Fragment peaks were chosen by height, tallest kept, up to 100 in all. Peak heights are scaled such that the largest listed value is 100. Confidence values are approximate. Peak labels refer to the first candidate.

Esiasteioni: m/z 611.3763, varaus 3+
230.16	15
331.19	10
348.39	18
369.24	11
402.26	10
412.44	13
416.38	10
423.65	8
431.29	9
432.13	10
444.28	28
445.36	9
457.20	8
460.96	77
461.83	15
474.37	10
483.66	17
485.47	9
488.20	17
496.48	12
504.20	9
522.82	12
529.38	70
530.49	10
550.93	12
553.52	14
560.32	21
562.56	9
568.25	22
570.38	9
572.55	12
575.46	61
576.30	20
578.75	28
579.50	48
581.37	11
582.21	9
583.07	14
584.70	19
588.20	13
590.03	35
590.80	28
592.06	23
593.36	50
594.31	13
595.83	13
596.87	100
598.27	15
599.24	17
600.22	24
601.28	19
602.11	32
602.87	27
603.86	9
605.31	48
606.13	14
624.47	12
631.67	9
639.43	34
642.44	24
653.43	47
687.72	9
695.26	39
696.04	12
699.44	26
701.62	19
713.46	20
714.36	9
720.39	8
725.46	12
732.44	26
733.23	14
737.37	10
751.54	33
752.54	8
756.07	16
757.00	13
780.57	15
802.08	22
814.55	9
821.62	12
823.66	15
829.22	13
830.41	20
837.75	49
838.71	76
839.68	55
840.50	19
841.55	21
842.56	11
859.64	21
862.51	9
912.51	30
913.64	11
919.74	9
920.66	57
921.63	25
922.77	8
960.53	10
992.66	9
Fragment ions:
ion	m/z
b1	331.19
y3	369.24
b2	444.28
b2 iso1	445.36
y6^2	460.96
y7^2 or b8-H2O^2	496.48
y8^2	560.32
y9^2	595.83
p-H2O^3	605.31
b4	642.44
y11^2	695.26
b5	713.46
b5 iso1	714.36
b10^2	732.44
y12^2	751.54
y5	823.66
b6	841.55
b6 iso1	842.56
b7	912.51
b7 iso1	913.64
y6	920.66
y6 iso1	921.63
Top hit: [+229.1629]-TLPTAQAPPK[+229.1629]PPR (0.99)
Mods: a TMT 6/10/11-plex tag on the N-terminus and a TMT 6/10/11-plex tag on K10; Formula: C78[13C]8H144N20[15N]2O21; Calculated monoisotopic mass: 1831.1085 Da; Mass error: -0.8 ppm; Share of listed intensity explained: 26%; Bond coverage: 8 of 12; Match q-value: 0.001; Protein's organism: Homo sapiens; Measured neutral mass: 1831.107 Da; Cleavage: one end was not made by the enzyme

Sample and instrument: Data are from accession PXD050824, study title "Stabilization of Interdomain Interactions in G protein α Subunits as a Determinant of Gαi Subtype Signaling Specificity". The sample was sourced from Homo sapiens. On-bead tryptic digestion of proximity-labeled proteins, TMT 11-plex labeling, high-pH reversed-phase fractionation into eight fractions; nanoLC C18 50 cm, Orbitrap Fusion with multinotch SPS-MS3 quantitation. Cleaved with trypsin. Data were collected with CID fragmentation on Orbitrap Fusion. Fragment masses are of low resolution, good to about 0.5 m/z.